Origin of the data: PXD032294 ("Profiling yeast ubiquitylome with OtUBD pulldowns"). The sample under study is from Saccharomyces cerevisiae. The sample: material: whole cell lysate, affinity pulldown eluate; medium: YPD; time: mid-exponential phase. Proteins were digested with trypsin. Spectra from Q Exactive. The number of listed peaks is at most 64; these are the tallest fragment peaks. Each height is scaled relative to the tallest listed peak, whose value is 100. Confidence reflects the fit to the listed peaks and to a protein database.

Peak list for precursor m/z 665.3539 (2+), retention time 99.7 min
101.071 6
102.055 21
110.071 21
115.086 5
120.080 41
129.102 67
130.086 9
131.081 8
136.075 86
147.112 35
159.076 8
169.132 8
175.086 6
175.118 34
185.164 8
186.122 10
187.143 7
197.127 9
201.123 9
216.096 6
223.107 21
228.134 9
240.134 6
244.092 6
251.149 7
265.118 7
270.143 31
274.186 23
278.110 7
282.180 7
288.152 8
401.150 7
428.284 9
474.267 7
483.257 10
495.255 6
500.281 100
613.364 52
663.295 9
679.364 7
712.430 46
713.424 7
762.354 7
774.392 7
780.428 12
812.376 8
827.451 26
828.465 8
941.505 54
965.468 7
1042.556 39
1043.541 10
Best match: SSLTNDVLPEVR
How sure: almost certain, 99%
Calculated monoisotopic mass: 1328.6936 Da
Precursor mass error: -0.3 ppm
Share of listed intensity explained: 47%
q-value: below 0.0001
Species: Saccharomyces cerevisiae
Assigned peaks: {"immonium E": 102.06, "y1": 175.12, "internal SL": 201.12, "internal TN": 216.10, "b3-H2O": 270.14, "y2": 274.19, "b3": 288.15, "y4-NH3": 483.26, "y4": 500.28, "y5": 613.36, "y6": 712.43, "y7": 827.45, "y8": 941.51, "y9": 1042.56}